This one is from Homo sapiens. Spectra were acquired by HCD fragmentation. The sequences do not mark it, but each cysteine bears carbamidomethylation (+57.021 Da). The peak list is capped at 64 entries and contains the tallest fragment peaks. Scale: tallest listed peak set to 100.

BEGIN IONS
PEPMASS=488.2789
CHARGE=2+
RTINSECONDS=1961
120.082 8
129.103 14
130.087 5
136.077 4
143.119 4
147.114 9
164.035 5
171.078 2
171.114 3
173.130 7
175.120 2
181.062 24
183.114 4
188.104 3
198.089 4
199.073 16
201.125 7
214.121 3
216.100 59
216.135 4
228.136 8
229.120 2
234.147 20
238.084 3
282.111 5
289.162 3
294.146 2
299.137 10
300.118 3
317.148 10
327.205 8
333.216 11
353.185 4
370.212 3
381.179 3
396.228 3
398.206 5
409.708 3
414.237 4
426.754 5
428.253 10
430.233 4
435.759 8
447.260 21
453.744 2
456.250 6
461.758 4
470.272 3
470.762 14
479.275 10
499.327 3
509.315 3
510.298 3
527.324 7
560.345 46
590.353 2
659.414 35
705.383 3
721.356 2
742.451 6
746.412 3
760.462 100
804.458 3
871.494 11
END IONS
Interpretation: SQTVLNVSK (99%)
Molecular formula: C41H74N12O15
Cleavages seen: 7 of 8
From protein: GRAM domain-containing protein 2B (GRAMD2B, Q96HH9)
Order taken from the database: S1-Q2
Fragment matches: y(1) 147.114, y(2) 234.147, y(3) 333.216, y(4) 447.260, y(5) 560.345, y(6) 659.414, y(7) 760.462, b(2) 216.100, b(3) 317.148, y(1)-H2O 129.103, y(1)-NH3 130.087, y(2)-H2O 216.135, y(4)-NH3 430.233, y(7)-H2O 742.451, y(8)-NH3 871.494, y(8)-H2O 2+ 435.759, b(2)-H2O 198.089, b(2)-NH3 199.073, b(3)-H2O 299.137, b(3)-NH3 300.118, b(4)-H2O 398.206, a(2) 188.104, precursor-H2O 2+ 479.275, int. TV-CO 173.130, int. TV-H2O 183.114, int. TV 201.125, int. NV 214.121, int. LN 228.136, int. VLN 327.205, int. LNVS 414.237, int. TVLN 428.253